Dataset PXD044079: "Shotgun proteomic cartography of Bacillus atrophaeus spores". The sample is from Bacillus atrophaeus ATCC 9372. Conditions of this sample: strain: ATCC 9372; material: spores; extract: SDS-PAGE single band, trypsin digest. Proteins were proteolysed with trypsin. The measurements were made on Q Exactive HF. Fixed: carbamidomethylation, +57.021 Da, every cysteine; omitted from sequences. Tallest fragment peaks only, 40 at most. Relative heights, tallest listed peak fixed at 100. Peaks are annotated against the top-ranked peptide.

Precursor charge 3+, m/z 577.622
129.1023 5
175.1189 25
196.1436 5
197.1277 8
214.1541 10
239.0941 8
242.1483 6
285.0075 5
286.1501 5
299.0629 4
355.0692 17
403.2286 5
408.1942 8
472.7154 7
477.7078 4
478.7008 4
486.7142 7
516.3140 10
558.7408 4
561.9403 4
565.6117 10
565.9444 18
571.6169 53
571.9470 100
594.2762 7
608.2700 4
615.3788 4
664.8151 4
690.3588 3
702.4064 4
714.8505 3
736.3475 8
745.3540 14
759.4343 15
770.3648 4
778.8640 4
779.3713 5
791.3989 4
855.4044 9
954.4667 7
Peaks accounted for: y1 = 175.1189 | y3 = 403.2286 | y4 = 516.3140 | y5 = 615.3788 | y6 = 702.4064 | y7 = 759.4343 | y14^2 = 745.3540 | b2 = 242.1483 | b9^2 = 486.7142 | b11^2 = 558.7408 | b12^2 = 608.2700 | b13^2 = 664.8151 | b15^2 = 778.8640 | y2-H2O = 286.1501 | y14-H2O^2 = 736.3475 | b9-H2O^2 = 477.7078 | b15-NH3^2 = 770.3648 | a2 = 214.1541 | precursor-H2O^3 = 571.6169 | precursor-NH3^3 = 571.9470 | b15^2 13C = 779.3713
Suggested sequence: QIAHNAGLEGSVIVER, carrying a calcium ion in place of two protons (+37.947 Da) at an undetermined site [weak, 40%]